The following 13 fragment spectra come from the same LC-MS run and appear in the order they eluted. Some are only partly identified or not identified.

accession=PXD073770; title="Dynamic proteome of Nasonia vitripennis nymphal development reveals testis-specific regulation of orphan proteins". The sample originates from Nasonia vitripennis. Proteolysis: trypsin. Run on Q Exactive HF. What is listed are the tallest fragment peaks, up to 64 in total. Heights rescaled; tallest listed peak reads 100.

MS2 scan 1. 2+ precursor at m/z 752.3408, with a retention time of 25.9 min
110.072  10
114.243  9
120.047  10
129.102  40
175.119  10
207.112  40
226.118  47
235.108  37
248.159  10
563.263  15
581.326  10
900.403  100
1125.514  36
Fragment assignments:
129.10 y1-H2O
207.11 a2
226.12 internal-PQ
235.11 b2
248.16 y2
563.26 y11^2
900.40 y9
1125.51 y11
Proposed peptides:
1. SFGSPQPDNGGPDTK, 90%
Theoretical neutral mass: 1502.6638 Da
Intensity explained: 87%
Source protein: C-type lectin domain-containing protein (A0A7M7GBU2)
Protein positions: 191-205
Measured neutral mass: 1502.667 Da

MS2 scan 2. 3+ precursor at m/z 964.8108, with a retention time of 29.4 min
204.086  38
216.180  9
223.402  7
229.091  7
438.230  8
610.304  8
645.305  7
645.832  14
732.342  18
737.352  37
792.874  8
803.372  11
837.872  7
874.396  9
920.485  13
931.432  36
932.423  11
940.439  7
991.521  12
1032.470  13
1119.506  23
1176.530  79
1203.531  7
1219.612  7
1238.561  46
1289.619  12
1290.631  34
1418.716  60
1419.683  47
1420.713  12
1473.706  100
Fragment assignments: nothing assigned
Proposed peptides: none found
Measured neutral mass: 2891.411 Da
Several fragments fit a peptide of similar m/z: KPNPNQQLANNAQPSLGSTGAASNQNNR/3 at m/z 964.47, with y5 645.31, y6 732.34, y7 803.37, y9 931.43, y11 1119.51, y12 1176.53, b11 1219.61, y13 1289.62, b13 1418.72, y15 1473.71

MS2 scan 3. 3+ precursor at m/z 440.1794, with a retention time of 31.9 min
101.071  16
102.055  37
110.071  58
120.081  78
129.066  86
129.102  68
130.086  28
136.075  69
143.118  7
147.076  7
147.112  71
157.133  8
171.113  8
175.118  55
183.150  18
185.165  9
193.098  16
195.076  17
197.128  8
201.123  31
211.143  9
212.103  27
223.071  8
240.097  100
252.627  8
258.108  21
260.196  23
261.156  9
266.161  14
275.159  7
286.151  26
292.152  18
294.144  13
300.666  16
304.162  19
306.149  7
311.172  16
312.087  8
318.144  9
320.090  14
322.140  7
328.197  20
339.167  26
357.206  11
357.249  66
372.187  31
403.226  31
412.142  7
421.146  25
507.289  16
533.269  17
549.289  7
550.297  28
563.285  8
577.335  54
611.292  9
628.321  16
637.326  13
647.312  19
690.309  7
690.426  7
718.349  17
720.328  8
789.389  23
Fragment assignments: nothing assigned
Proposed peptides: none found
Measured neutral mass: 1317.516 Da

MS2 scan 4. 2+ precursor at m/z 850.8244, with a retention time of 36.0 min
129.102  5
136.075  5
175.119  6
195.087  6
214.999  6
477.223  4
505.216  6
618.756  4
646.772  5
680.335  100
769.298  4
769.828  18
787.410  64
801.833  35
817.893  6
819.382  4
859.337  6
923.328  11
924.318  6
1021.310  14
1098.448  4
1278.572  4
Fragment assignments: nothing assigned
Proposed peptides: no confident match
Measured neutral mass: 1699.634 Da

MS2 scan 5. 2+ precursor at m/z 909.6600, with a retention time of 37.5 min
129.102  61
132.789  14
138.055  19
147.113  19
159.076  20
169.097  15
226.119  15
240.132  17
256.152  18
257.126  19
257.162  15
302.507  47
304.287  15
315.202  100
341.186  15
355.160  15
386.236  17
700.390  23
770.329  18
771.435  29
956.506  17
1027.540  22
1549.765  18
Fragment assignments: nothing assigned
Proposed peptides: not identified
Measured neutral mass: 1817.305 Da

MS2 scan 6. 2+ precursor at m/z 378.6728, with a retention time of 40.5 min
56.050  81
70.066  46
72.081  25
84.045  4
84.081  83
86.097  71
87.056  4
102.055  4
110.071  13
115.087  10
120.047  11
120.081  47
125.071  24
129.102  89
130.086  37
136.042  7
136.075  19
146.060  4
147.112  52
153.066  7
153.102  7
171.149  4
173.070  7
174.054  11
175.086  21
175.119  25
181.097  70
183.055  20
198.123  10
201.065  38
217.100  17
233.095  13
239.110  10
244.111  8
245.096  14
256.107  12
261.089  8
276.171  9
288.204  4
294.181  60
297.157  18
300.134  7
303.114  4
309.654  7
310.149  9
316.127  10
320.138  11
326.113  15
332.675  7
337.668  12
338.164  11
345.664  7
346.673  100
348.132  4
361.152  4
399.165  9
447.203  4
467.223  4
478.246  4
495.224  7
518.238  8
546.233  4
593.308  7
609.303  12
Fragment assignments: nothing assigned
Proposed peptides: not identified
Measured neutral mass: 755.331 Da

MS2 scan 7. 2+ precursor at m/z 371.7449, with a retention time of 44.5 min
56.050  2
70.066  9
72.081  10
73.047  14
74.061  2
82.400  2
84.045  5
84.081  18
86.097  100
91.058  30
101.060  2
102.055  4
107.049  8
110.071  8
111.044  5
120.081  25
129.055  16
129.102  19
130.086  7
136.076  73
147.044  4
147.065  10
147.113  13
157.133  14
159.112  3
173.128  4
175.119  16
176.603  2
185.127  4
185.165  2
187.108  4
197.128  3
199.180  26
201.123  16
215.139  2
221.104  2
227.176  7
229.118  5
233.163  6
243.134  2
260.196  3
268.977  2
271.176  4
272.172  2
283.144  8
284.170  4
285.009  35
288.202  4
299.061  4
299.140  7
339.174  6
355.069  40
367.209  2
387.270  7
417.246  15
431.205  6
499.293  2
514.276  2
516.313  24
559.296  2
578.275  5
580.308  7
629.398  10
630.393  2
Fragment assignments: nothing assigned
Proposed peptides: no confident match
Measured neutral mass: 741.475 Da

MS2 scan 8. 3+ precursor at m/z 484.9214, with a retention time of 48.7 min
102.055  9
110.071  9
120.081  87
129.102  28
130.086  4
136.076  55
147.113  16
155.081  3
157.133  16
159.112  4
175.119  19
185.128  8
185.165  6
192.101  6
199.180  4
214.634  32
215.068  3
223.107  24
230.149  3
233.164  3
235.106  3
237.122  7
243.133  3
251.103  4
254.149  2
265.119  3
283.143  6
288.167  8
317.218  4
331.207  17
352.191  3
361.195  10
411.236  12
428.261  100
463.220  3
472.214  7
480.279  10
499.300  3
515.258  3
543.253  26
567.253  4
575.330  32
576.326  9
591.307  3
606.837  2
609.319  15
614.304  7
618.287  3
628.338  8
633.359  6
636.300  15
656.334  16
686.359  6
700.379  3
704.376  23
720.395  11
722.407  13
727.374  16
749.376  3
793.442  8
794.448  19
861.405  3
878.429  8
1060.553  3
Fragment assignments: nothing assigned
Proposed peptides: unassigned
Measured neutral mass: 1451.742 Da
Several fragments fit a peptide of similar m/z: ERGEALAIEYGIK/3 at m/z 483.60, with y1 147.11, y3 317.22, b4 472.21, y4 480.28, b5 543.25, b6 656.33, y6 722.41, b7 727.37, y7 793.44

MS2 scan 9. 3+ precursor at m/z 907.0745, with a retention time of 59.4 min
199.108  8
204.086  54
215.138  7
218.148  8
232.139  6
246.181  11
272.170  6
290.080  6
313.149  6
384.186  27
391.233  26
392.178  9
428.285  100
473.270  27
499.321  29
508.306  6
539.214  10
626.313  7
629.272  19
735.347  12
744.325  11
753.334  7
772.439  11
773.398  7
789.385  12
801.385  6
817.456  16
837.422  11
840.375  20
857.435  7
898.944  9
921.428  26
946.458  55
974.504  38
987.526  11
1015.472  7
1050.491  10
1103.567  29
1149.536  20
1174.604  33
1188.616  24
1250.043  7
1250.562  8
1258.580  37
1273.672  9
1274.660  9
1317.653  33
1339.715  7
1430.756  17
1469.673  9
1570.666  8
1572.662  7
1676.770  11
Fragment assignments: nothing assigned
Proposed peptides: none found
Measured neutral mass: 2718.202 Da

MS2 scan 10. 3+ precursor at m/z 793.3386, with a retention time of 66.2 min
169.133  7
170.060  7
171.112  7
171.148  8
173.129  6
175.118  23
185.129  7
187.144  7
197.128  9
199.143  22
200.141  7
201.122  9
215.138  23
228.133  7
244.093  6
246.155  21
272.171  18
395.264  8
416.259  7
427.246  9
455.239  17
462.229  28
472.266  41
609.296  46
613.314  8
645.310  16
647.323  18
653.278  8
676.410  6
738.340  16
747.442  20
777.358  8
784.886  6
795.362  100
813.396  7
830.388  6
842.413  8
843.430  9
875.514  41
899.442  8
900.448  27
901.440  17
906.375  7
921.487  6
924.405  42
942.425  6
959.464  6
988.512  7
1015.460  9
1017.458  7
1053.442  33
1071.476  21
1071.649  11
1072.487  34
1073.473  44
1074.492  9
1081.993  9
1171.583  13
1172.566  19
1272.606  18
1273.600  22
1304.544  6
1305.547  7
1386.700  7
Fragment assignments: nothing assigned
Proposed peptides: no reliable match
Measured neutral mass: 2376.994 Da

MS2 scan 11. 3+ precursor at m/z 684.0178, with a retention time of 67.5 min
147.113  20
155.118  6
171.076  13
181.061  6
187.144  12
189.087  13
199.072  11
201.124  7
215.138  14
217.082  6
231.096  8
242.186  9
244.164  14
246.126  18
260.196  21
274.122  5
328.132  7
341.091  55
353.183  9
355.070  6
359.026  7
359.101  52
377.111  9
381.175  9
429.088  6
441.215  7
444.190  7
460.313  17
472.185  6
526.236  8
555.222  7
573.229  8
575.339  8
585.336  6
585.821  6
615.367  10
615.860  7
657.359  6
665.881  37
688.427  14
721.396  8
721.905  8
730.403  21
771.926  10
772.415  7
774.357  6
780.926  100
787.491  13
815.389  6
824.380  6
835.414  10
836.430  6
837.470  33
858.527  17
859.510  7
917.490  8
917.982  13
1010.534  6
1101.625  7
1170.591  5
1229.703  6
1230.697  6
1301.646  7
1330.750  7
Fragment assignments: nothing assigned
Proposed peptides: no reliable match
Measured neutral mass: 2049.032 Da

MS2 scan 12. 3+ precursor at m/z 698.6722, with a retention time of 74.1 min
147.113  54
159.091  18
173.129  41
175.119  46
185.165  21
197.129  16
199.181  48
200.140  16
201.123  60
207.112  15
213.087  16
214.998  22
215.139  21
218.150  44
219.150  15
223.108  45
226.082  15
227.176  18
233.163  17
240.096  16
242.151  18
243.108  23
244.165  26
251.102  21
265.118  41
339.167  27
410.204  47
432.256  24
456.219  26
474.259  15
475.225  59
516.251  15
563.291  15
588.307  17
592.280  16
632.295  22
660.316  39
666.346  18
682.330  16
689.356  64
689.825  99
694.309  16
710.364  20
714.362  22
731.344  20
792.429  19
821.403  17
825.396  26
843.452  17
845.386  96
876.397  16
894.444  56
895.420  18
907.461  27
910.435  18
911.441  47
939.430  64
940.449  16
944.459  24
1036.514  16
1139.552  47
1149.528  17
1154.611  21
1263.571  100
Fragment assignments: nothing assigned
Proposed peptides: no peptide assigned
Measured neutral mass: 2092.995 Da

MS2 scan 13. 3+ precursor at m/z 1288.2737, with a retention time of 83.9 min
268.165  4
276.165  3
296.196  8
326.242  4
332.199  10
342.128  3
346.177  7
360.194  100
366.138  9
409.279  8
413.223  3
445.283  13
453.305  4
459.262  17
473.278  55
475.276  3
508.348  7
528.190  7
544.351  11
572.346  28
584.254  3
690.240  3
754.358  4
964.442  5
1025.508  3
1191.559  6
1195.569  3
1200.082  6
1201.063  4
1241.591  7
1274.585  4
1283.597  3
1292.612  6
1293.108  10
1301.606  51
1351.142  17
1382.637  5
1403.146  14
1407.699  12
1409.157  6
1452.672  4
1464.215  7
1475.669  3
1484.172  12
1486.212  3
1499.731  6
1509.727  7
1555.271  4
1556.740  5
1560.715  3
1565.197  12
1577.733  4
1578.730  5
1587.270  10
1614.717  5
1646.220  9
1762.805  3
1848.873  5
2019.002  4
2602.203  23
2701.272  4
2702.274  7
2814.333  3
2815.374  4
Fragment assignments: nothing assigned
Proposed peptides: no peptide assigned
Measured neutral mass: 3861.799 Da